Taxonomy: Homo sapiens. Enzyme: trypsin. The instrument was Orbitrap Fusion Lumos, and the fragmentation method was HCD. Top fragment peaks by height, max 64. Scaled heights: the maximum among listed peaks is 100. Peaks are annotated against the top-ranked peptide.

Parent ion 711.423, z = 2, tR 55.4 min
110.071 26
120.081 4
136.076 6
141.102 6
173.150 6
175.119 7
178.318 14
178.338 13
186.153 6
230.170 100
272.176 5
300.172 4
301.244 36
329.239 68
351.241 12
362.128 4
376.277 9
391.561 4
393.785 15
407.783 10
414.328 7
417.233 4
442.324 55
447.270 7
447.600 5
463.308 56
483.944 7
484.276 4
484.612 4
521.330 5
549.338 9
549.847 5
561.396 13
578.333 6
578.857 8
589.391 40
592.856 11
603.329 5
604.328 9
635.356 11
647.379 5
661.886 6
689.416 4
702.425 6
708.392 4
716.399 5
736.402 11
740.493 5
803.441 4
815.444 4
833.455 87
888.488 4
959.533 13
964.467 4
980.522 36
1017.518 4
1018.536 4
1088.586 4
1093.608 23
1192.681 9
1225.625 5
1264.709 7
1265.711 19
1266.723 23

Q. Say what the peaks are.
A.
120.081  F immonium
230.170  tag ion
301.244  a1
329.239  b1
376.277  y1
414.328  a2
417.233  y6^2+
442.324  b2
463.308  y2
561.396  a3
578.333  y3
589.391  b3
635.356  y4
702.425  precursor-18^2+
736.402  y5
815.444  y6-18
833.455  y6
959.533  b7
980.522  y7
1093.608  y8

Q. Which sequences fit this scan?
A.
- [+229.1629]-VIFPTGDSK[+229.1629]: 99%

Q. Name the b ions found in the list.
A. b1, b2, b3 and b7.